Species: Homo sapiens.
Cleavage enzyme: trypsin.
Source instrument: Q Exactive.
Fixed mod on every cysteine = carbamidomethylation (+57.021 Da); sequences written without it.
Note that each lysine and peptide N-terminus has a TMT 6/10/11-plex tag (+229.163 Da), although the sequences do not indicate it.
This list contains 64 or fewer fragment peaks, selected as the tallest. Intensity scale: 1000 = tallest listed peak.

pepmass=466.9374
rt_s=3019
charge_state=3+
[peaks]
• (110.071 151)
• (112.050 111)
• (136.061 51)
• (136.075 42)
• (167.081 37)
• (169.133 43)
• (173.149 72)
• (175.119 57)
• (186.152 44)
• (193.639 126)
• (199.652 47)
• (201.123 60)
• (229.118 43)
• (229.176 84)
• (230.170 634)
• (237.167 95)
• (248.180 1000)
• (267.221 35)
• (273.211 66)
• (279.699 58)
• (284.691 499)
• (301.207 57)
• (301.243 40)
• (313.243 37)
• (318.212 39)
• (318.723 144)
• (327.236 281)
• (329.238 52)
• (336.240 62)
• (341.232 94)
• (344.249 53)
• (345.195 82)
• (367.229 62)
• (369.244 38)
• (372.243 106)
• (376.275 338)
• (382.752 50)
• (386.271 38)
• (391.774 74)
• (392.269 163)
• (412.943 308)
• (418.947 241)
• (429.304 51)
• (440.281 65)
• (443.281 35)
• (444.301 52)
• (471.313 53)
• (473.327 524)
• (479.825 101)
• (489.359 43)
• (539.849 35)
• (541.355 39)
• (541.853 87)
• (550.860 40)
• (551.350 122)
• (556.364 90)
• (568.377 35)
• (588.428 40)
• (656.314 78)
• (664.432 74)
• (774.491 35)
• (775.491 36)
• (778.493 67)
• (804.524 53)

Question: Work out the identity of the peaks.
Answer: y1 +K 376.28; y2 +P 473.33; y2++ 237.17; y4++ +IM[Oxidation] 367.23; b1 +R 386.27; b1++ 193.64; y3-CH4SO 556.36; b3-H3PO4 568.38; b3-H3PO4++ 284.69; b4-H3PO4++ 341.23; intact tag 230.17

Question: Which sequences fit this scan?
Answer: RVT[Phospho]IM[Oxidation]PK (prob. 0.98)